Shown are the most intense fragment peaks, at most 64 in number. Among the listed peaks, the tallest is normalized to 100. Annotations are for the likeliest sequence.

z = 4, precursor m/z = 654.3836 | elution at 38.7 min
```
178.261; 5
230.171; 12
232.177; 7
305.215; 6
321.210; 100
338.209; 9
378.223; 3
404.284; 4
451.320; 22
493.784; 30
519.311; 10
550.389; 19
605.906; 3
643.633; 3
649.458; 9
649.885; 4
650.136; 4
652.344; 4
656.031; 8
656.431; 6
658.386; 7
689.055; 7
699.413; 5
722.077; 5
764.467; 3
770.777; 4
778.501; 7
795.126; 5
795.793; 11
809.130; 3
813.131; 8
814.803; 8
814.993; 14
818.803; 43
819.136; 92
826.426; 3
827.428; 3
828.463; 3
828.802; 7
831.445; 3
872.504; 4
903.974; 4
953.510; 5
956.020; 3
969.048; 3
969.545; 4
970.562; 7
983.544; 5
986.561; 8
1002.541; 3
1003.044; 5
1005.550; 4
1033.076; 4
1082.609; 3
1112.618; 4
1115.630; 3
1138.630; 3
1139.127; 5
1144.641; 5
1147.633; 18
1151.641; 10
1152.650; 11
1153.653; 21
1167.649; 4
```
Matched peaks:
  451.320 y1
  550.389 y2
  649.458 y3
  778.501 y4
  605.906 y5^2+
  656.431 y6^2+
  764.467 y8^2+
  814.993 y9^2+
  872.504 y10^2+
  970.562 y12^2+
  699.413 y13^3+
  404.284 b1
  519.311 b2
  338.209 b3^2+
  986.561 b6
  493.784 b6^2+
  652.344 b9^2+
  983.544 b12^2+
  656.031 b12^3+
  1033.076 b13^2+
  689.055 b13^3+
  1082.609 b14^2+
  722.077 b14^3+
  658.386 b3-NH3
  378.223 b4-NH3^2+
  649.885 precursor-H2O^4+
  650.136 precursor-NH3^4+
  305.215 tag ion
Hits: {"[TMTpro]-VDRPVDTSETK[TMTpro]EVVK[TMTpro]": "90%"}
Modified residues: a TMTpro tag on the N-terminus, a TMTpro tag on K11 and a TMTpro tag on K15; Elemental formula: C96[13C]21H199N23[15N]6O36; Precursor error: -4.1 ppm; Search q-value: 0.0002; Source protein: Titin (Ttn, A2ASS6); Measured neutral mass: 2613.505 Da

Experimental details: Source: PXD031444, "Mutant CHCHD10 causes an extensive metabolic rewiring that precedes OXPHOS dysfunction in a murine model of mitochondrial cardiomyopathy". Taxon: Mus musculus. The study asks how mutant CHCHD10 drives metabolic rewiring and the mitochondrial integrated stress response in the heart before bioenergetic failure. Heart tissue from CHCHD10 knock-in mutant mice and wild-type controls was profiled by proteomics. Protein cleavage by trypsin. Instrument: Orbitrap Fusion Lumos, HCD.